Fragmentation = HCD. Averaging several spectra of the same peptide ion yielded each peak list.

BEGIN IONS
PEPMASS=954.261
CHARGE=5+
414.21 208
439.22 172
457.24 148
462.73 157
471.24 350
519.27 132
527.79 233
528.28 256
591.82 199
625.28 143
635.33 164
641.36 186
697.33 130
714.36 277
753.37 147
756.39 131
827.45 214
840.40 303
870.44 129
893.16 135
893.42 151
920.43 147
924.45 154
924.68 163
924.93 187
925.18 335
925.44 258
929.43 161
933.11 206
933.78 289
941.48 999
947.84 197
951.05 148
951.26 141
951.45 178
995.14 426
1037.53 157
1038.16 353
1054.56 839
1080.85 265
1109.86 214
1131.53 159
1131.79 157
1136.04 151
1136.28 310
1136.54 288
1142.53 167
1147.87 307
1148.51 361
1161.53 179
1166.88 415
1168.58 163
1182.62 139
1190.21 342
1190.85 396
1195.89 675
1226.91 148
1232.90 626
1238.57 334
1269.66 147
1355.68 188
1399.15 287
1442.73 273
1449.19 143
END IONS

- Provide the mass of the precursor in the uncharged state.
  That works out to 4766.269 Da: (m/z − 1.00728) × 5.

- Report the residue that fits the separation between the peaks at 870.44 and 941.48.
  A gap of 71.04 fits alanine (A), residue mass 71.04.

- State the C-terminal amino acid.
  K, lysine.

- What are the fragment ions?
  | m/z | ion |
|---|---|
| 414.21 | b3 |
| 439.22 | y3 |
| 457.24 | int(KVDN) |
| 462.73 | b8-NH3++ |
| 471.24 | b8++ |
| 519.27 | y14+++ |
| 527.79 | b9++ |
| 528.28 | b9++ 13C |
| 591.82 | b10++ |
| 625.28 | y5 |
| 635.33 | b11++ |
| 641.36 | b5 |
| 753.37 | y6 |
| 756.39 | b6 |
| 840.40 | y7 |
| 870.44 | b7 |
| 924.45 | b8-NH3 |
| 925.44 | b25+++ |
| 933.11 | y25+++ |
| 941.48 | b8 |
| 995.14 | y27+++ |
| 1037.53 | b9-NH3 |
| 1038.16 | y28+++ |
| 1054.56 | b9 |
| 1080.85 | y29+++ |
| 1109.86 | y30+++ |
| 1147.87 | y31+++ |
| 1166.88 | y32+++ |
| 1182.62 | b10 |
| 1195.89 | y33+++ |
| 1238.57 | b34+++ |
| 1269.66 | b11 |
| 1355.68 | y12 |
| 1399.15 | y25++ |
| 1442.73 | y13 |

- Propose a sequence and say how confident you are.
  * VQWKVDNALQSGNSQESVTEQDSKDSTYSLSSTLTLSKADYEK, probability 99%

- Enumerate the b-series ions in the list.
  b3, b5, b6, b7, b8, b9, b10, b11, b25 and b34.

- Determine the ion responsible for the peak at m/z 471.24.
  For m/z 471.24, the assignment is b8++: the first 8 residues (VQWKVDNA), charge 2+.

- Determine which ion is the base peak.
  The peak at m/z 941.48 is b8: the first 8 residues (VQWKVDNA), charge 1+.

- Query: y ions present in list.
  y3, y5, y6, y7, y12, y13, y14, y25, y27, y28, y29, y30, y31, y32 and y33.